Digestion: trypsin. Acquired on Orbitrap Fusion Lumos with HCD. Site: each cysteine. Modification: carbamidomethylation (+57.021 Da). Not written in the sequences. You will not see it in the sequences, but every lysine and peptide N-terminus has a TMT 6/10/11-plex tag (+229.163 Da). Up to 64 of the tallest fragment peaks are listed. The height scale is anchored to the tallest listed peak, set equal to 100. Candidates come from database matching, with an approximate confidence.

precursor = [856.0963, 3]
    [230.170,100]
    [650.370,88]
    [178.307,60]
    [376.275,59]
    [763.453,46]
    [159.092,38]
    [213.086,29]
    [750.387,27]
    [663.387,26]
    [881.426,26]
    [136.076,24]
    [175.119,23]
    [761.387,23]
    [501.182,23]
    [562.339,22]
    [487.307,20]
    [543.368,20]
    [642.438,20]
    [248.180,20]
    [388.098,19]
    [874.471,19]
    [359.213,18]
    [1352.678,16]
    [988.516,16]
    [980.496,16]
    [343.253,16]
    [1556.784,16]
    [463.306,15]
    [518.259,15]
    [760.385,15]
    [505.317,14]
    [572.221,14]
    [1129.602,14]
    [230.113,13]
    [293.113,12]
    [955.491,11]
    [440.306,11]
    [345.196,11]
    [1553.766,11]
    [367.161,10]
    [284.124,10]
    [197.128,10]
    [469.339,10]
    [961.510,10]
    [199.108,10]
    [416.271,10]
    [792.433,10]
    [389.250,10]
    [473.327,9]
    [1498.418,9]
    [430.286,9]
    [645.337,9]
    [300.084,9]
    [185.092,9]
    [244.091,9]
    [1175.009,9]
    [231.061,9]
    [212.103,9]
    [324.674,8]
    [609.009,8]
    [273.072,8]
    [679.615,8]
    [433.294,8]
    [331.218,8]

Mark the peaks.
376.275	y1 +K
505.317	y2 +E
562.339	y3 +G
663.387	y4 +T
792.433	y5 +E
955.491	y6 +Y
416.271	b2 +VS
487.307	b3 +A
650.370	b4 +Y
763.453	b5 +I
1129.602	b9-H2O
284.124	int(PDA)
136.076	immonium Y
159.092	immonium W
230.170	tag ion

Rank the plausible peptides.
VSAYIPDATWYDYETGEK
Certainty: 0.99

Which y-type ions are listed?
y1, y2, y3, y4, y5 and y6.

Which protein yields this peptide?
Sucrase-isomaltase, intestinal (Sis, F8VQM5), residues 743 to 760.